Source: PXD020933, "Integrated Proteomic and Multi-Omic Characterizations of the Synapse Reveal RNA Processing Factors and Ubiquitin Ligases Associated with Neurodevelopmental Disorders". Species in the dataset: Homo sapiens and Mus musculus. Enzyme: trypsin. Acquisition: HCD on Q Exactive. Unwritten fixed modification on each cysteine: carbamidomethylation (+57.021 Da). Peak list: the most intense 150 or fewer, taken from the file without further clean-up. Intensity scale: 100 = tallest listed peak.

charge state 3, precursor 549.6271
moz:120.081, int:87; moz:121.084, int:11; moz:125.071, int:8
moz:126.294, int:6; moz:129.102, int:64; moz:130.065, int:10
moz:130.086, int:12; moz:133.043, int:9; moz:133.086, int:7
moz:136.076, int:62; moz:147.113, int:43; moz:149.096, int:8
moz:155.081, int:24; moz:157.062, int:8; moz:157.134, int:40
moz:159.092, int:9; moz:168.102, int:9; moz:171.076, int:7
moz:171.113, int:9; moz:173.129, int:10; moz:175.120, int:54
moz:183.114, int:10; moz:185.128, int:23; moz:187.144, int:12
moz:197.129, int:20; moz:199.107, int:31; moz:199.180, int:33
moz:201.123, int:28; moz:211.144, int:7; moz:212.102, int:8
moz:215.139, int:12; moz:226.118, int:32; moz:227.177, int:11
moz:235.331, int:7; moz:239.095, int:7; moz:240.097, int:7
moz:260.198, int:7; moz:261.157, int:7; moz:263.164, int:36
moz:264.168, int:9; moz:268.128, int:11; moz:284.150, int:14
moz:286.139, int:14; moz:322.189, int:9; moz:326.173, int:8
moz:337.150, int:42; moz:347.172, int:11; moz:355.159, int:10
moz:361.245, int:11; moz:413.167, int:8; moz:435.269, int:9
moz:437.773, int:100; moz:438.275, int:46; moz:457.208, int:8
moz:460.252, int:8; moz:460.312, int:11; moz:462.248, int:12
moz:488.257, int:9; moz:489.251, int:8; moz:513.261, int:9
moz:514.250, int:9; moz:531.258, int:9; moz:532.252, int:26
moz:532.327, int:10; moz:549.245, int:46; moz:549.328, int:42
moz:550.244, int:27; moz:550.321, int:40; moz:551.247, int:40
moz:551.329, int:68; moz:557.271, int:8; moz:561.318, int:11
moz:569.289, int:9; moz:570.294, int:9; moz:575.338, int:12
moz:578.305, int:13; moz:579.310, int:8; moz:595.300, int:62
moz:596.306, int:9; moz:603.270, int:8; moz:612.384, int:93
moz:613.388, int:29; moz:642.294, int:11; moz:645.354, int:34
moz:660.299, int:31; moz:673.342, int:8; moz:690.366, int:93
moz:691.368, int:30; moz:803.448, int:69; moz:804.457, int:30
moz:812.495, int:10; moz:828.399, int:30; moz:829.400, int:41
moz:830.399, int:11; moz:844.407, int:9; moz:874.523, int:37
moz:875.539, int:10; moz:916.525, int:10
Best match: GPGYLGDIAIDDVTLK 0.99
Error: +1.9 ppm | Bonds covered: 10 of 15
Peak labels: 147.113 [y1], 260.198 [y2], 361.245 [y3], 460.312 [y4], 575.338 [y5], 690.366 [y6], 803.448 [y7], 155.081 [b2], 212.102 [b3], 660.299 [b7], 129.102 [y1-18], 130.086 [y1-17], 673.342 [y6-17], 642.294 [b7-18], 286.139 [LGD internal], 136.076 [Y immonium], 691.368 [y6 isotope], 804.457 [y7 isotope]